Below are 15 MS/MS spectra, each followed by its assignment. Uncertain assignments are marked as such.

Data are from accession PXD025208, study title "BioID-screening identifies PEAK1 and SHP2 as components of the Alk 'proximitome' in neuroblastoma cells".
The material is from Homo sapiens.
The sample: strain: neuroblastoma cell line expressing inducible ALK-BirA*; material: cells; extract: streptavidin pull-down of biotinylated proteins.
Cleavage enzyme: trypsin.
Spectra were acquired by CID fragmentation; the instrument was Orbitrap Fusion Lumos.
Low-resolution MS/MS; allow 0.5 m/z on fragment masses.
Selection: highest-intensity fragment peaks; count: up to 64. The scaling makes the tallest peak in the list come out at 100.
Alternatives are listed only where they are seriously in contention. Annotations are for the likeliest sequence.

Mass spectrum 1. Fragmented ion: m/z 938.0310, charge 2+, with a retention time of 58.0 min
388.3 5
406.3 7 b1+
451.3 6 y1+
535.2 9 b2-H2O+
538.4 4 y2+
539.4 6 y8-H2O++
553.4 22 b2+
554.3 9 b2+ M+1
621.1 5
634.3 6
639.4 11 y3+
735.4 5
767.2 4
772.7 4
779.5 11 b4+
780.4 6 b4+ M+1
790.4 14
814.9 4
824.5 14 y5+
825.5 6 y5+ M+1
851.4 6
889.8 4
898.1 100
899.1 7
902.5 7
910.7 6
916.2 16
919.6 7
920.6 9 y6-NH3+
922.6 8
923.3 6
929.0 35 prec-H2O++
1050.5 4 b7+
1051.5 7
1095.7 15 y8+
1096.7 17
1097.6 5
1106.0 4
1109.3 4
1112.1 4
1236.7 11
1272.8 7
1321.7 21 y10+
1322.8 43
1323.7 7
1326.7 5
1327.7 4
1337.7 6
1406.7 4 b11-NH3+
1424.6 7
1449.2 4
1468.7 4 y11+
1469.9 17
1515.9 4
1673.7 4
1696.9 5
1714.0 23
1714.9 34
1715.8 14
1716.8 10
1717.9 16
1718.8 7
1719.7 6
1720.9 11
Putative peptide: (tmtpro)-TFPEGTLGQTSK(tmtpro) with an M+1 precursor
Match probability: 90%
Runners-up: (tmtpro)-TFPEGTLGQ(deam)TSK(tmtpro) [10%]
The 1 Da shift has two readings: isotope or deamidation.
Molecular formula: C71[13C]14H138N16[15N]4O26 | From protein: GRB2-associated-binding protein 1 (GAB1, Q13480) | Position in protein: 322-333

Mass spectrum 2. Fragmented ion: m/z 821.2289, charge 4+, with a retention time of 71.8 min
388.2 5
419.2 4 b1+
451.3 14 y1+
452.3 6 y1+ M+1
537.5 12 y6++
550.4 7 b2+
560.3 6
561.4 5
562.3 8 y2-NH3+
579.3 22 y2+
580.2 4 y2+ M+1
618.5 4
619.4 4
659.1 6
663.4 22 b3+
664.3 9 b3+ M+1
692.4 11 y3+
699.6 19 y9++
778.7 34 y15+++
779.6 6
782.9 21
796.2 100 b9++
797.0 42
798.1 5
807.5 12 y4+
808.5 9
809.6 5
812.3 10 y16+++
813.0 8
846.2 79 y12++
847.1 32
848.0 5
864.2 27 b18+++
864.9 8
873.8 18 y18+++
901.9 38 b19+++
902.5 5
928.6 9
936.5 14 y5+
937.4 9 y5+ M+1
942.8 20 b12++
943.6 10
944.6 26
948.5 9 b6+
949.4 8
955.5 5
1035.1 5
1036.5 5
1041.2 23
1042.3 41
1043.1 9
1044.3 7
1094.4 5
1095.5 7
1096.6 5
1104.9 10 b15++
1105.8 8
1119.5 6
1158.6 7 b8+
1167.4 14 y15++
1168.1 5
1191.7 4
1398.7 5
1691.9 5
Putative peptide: (tmtpro)-NMLPSTPLK(tmtpro)PPVPNLHEDIQK(tmtpro) with an M+1 precursor
Match probability: 95%
Molecular formula: C130[13C]21H249N31[15N]6O40S | From protein: Protein transport protein Sec24A (SEC24A, O95486) | Position in protein: 358-378

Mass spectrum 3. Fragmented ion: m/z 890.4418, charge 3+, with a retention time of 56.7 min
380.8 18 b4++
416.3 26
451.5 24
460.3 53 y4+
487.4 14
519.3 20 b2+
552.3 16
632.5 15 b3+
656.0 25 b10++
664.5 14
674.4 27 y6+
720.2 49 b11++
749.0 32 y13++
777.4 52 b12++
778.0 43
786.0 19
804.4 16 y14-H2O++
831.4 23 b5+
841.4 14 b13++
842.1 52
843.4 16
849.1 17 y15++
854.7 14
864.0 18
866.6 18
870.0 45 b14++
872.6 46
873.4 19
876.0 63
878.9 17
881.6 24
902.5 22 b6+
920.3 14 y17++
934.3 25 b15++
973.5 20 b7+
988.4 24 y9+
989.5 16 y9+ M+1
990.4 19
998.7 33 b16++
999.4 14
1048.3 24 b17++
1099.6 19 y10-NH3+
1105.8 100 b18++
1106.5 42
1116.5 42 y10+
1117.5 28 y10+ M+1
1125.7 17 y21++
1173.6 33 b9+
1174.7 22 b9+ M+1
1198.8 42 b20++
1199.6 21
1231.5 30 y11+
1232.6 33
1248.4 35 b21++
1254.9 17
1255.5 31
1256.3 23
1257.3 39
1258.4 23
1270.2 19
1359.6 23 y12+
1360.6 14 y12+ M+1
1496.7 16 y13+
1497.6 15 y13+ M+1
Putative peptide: (tmtpro)-DVLQAAAAEHQDQGQEVN(deam)GEVR
Match probability: 98%
Molecular formula: C104[13C]7H178N32[15N]2O42 | From protein: Golgin subfamily A member 3 (GOLGA3, Q08378) | Position in protein: 363-384

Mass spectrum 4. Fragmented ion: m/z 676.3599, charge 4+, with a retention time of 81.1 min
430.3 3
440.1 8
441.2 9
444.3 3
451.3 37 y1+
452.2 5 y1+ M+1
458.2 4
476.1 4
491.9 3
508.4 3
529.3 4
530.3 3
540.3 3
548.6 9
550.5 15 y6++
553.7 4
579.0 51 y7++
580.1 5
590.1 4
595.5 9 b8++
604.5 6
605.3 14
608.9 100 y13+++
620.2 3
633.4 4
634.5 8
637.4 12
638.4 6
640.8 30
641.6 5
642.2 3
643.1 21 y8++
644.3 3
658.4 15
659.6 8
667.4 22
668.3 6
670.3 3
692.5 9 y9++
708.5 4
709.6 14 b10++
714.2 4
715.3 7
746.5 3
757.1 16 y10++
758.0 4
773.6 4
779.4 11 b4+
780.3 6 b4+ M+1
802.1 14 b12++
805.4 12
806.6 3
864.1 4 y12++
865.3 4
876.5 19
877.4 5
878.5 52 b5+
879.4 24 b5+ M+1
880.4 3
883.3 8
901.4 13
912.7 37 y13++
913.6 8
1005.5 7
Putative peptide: (tmtpro)-MDIDVPDVEVQGPDWHLK(tmtpro) with an M+1 precursor
Match probability: 99%
Molecular formula: C109[13C]14H191N25[15N]4O36S | From protein: Neuroblast differentiation-associated protein AHNAK (AHNAK, Q09666) | Position in protein: 859-876

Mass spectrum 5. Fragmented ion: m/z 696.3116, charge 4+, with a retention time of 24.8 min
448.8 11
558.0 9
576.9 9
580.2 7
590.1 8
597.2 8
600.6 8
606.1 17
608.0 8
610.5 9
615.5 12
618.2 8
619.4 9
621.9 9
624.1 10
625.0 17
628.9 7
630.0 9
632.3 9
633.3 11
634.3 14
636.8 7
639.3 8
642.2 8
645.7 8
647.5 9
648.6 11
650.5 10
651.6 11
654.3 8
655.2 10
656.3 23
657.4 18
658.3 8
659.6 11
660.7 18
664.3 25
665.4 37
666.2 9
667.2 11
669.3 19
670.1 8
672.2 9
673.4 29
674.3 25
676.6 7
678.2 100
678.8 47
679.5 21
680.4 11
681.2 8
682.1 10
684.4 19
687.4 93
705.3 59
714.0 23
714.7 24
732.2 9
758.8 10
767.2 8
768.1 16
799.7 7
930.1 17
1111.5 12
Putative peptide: unassigned

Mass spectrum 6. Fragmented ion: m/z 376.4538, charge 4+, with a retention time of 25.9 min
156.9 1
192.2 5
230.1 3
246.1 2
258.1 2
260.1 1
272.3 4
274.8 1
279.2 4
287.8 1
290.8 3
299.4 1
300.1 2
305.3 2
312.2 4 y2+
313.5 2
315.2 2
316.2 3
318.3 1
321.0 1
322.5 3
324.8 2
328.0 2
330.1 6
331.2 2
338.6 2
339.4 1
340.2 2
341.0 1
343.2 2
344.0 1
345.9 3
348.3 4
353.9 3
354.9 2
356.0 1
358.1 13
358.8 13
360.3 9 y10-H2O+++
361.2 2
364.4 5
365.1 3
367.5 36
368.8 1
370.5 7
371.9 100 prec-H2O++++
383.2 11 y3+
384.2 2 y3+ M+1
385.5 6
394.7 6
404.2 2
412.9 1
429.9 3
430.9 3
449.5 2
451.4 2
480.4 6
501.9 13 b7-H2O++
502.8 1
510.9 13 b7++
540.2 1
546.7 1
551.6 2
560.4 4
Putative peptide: (tmtpro)-THTTMSGVAHR with an M+1 precursor
Match probability: 80%

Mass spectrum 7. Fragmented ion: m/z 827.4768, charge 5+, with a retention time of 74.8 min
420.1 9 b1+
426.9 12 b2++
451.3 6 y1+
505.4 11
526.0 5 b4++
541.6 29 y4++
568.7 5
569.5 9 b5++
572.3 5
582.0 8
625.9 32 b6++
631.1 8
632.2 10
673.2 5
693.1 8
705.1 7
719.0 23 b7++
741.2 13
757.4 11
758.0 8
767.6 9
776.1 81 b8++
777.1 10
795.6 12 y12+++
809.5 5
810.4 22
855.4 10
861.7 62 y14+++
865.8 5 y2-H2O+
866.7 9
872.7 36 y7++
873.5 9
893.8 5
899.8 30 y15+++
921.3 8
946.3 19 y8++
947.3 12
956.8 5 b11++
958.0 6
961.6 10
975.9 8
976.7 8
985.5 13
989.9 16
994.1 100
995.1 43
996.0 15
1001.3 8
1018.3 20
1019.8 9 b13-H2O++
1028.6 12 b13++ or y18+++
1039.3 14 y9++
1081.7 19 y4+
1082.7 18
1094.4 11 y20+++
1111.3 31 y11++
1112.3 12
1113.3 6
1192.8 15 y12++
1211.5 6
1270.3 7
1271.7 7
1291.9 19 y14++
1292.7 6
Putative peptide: (tmtpro)-N(deam)K(tmtpro)PTSLWNPTYGSWFTEK(tmtpro)PTK(tmtpro)K(tmtpro) with an M+1 precursor
Match probability: 90%
Molecular formula: C162[13C]35H304N34[15N]10O50 | From protein: ALK tyrosine kinase receptor (ALK, Q9UM73) | Position in protein: 1497-1518

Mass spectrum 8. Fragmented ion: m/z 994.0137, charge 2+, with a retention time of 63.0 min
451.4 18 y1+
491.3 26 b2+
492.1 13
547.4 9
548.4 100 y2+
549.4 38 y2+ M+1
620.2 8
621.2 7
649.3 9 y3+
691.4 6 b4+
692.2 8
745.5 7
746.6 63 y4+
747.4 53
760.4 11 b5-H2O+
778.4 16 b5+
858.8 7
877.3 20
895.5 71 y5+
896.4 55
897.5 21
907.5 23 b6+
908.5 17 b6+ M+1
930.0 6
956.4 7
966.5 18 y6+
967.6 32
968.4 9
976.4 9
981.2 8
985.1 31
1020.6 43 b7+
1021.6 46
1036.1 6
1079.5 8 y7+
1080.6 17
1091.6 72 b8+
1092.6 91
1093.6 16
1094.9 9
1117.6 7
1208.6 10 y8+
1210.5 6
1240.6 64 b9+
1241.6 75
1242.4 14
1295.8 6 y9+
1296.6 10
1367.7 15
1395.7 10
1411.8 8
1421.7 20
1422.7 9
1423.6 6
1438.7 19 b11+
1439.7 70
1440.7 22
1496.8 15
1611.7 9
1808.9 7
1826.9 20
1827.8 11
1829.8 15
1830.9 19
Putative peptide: (tmtpro)-ADEASELAC(mmts)PTPK(tmtpro) with an M+1 precursor
Match probability: 99%
Molecular formula: C72[13C]14H142N16[15N]4O28S2 | From protein: Fatty acid synthase (FASN, P49327) | Position in protein: 2194-2206

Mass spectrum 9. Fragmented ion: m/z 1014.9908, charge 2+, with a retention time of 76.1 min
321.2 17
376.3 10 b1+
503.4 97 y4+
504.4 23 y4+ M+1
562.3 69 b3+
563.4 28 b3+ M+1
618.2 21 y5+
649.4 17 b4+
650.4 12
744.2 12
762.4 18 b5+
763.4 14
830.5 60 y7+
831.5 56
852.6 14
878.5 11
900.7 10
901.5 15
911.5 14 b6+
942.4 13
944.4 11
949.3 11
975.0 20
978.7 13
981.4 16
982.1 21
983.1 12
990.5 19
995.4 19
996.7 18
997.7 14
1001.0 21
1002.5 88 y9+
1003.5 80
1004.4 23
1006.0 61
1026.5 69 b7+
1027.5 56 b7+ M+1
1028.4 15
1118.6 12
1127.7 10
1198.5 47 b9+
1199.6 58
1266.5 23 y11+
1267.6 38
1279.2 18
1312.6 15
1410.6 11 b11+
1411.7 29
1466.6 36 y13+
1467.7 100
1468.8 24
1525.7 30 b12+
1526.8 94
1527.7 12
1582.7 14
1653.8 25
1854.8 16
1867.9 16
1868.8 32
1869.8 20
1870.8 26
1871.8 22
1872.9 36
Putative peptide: (tmtpro)-AADSIC(mmts)DGDLVDSQIR with an M+1 precursor
Match probability: 95%
Molecular formula: C76[13C]7H139N21[15N]2O31S2 | From protein: Replication factor C subunit 1 (RFC1, P35251) | Position in protein: 911-926

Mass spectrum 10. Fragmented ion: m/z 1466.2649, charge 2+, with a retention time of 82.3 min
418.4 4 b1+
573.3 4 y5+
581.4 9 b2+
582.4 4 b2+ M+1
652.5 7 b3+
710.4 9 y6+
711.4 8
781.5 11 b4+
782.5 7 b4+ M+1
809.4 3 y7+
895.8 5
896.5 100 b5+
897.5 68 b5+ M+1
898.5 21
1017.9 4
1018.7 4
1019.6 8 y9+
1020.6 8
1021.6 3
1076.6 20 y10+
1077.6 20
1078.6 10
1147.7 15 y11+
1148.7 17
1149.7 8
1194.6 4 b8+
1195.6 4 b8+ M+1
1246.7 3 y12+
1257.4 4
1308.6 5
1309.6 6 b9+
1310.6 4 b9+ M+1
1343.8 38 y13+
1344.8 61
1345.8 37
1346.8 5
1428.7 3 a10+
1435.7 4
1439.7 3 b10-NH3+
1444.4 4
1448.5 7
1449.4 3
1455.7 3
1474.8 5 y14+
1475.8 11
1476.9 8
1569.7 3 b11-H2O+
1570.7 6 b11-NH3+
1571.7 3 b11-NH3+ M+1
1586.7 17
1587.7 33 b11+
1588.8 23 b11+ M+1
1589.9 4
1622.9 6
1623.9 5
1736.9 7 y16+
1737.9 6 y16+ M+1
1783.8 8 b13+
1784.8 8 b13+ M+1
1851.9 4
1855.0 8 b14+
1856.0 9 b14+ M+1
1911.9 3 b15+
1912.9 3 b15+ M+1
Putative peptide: (tmtpro)-IYAEDPSNN(deam)FMPVAGPLVHLSTPR with an M+1 precursor
Match probability: 65%
Runners-up: (tmtpro)-IYAEDPSN(deam)NFMPVAGPLVHLSTPR with an M+1 precursor [25%]
From protein: Methylcrotonoyl-CoA carboxylase subunit alpha, mitochondrial (MCCC1, Q96RQ3) | Position in protein: 386-409

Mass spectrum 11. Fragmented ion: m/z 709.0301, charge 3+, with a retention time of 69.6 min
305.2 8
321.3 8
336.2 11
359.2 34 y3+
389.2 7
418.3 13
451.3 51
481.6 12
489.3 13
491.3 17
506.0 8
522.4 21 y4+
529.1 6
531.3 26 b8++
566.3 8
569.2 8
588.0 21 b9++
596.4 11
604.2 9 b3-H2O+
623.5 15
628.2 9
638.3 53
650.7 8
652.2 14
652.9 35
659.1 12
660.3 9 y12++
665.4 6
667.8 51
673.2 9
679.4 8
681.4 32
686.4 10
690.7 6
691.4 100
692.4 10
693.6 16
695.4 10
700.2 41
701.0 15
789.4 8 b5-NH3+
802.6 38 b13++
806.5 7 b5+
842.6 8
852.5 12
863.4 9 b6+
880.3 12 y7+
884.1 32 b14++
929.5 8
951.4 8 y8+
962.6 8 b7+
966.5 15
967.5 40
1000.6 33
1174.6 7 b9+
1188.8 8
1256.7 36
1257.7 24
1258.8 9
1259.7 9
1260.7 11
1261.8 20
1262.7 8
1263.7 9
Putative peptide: (tmtpro)-N(deam)DSLAGVVIADNEYPSR
Match probability: 85%
Molecular formula: C85[13C]7H146N22[15N]2O33 | From protein: Synaptobrevin homolog YKT6 (YKT6, O15498) | Position in protein: 72-88

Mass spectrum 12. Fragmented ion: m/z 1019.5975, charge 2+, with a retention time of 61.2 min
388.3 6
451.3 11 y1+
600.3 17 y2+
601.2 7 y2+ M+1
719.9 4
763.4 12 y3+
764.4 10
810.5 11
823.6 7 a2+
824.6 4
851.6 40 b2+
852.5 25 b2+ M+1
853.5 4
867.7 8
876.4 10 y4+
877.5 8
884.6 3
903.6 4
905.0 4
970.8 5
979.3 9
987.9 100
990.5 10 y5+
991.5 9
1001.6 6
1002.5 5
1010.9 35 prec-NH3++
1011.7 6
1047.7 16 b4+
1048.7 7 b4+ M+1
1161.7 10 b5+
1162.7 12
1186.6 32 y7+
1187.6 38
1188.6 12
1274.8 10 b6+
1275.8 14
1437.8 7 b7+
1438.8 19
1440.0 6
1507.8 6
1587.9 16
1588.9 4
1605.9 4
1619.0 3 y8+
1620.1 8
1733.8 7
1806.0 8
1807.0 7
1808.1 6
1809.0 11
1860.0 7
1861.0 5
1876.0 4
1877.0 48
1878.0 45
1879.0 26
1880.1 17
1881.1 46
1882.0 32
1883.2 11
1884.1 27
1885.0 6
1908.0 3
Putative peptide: (tmtpro)-NK(tmtpro)PVNLYC(mmts)K(tmtpro) with an M+1 precursor
Match probability: 90%
Runners-up: (tmtpro)-NK(tmtpro)PVN(deam)LYC(mmts)K(tmtpro) [10%]
The 1 Da shift has two readings: isotope or deamidation.
Molecular formula: C73[13C]21H156N16[15N]6O22S2 | From protein: Netrin receptor UNC5C (UNC5C, O95185) | Position in protein: 76-84

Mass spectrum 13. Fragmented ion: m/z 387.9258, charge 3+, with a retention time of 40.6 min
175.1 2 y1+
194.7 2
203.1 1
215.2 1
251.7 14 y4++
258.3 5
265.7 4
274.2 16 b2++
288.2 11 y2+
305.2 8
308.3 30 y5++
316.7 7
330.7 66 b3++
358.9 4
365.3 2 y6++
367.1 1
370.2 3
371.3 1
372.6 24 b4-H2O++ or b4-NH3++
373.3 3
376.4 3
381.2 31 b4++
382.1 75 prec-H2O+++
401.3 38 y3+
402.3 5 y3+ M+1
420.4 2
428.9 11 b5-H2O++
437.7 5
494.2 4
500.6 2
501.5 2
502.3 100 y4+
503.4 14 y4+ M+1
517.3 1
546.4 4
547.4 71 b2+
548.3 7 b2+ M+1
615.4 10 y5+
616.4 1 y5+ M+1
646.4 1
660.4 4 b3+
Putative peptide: K(tmtpro)NITLIR
Match probability: 90%
Molecular formula: C46[13C]7H97N13[15N]2O13 | From protein: ALK tyrosine kinase receptor (ALK, Q9UM73) | Position in protein: 1114-1120

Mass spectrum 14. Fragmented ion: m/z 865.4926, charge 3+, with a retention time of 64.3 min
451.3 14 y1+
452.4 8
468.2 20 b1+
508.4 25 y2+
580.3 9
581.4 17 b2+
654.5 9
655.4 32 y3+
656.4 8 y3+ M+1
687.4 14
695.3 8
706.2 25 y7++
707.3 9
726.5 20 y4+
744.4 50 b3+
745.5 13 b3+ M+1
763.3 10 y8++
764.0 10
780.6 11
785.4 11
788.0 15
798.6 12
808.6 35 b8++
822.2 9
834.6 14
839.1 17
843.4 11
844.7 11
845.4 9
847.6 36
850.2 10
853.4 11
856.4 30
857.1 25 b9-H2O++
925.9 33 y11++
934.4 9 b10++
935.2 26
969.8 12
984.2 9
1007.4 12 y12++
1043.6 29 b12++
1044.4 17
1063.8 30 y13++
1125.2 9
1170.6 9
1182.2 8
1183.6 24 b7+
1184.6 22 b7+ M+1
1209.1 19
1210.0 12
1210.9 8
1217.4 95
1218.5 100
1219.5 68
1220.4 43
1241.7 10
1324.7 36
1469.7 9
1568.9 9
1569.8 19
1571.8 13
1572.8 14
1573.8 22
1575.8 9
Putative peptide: (tmtpro)-YLYPNIDK(tmtpro)DHAFGK(tmtpro) with an M+1 precursor
Match probability: 99%
Molecular formula: C103[13C]21H188N22[15N]6O31 | From protein: Signal transducer and activator of transcription 1-alpha/beta (STAT1, P42224) | Position in protein: 666-679

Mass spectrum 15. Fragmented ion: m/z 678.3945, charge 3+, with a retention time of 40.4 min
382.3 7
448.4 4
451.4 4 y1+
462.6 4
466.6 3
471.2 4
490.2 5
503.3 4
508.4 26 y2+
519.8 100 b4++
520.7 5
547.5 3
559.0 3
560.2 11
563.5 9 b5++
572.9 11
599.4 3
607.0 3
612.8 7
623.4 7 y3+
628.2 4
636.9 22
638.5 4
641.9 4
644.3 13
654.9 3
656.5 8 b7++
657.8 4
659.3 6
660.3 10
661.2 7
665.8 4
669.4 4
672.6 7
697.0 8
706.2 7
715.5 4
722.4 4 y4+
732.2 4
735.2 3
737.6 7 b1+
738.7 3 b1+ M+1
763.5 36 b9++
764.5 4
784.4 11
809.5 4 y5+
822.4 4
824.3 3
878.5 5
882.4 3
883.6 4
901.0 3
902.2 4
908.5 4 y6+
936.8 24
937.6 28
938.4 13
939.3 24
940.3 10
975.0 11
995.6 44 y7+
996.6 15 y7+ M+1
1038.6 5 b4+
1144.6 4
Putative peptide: (tmtpro)-K(tmtpro)GEN(deam)SVSVDGK(tmtpro)
Match probability: 98%
Molecular formula: C69[13C]21H152N16[15N]6O29 | From protein: AP-3 complex subunit delta-1 (AP3D1, O14617) | Position in protein: 1122-1132